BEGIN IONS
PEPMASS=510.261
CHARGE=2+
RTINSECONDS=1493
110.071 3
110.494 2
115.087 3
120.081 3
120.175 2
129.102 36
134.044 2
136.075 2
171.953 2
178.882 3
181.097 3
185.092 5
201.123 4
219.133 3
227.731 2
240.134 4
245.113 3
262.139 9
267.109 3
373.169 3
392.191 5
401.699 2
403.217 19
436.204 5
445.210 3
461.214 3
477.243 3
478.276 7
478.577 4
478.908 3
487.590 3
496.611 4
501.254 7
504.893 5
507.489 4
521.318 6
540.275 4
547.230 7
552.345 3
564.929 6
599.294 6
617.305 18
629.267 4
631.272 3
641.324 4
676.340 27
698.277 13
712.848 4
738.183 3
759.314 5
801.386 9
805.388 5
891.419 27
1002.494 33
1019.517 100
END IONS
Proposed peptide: KSYTHPSSL (secure, 99%)
Modifications: none
Matched intensity: 47%
Observed mass: 1018.507 Da
Residues the ladder does not order: S2-Y3, P6-S7, S8-L9
Fragment annotation: 110.071 [imm H] | 136.075 [imm Y] | 201.123 [y2-H2O+] | 219.133 [y2+] | 392.191 [b7-H2O++] | 403.217 [y4+] | 436.204 [b8-NH3++] | 501.254 [prec-H2O++] | 540.275 [y5+] | 599.294 [b5-H2O+] | 617.305 [b5+] | 641.324 [y6+] | 801.386 [b7+] | 891.419 [y8+] | 1019.517 [prec+]

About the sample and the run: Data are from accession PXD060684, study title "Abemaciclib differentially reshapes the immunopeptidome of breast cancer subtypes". Species: Homo sapiens. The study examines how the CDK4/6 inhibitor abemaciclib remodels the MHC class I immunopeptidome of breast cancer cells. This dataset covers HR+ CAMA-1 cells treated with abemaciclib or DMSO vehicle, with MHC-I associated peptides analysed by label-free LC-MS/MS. Sample details: strain: CAMA-1; material: cell line; health: breast adenocarcinoma (HR+); treatment: vehicle (DMSO). The peptides were not produced by a protease digestion step. The data come from LTQ FT.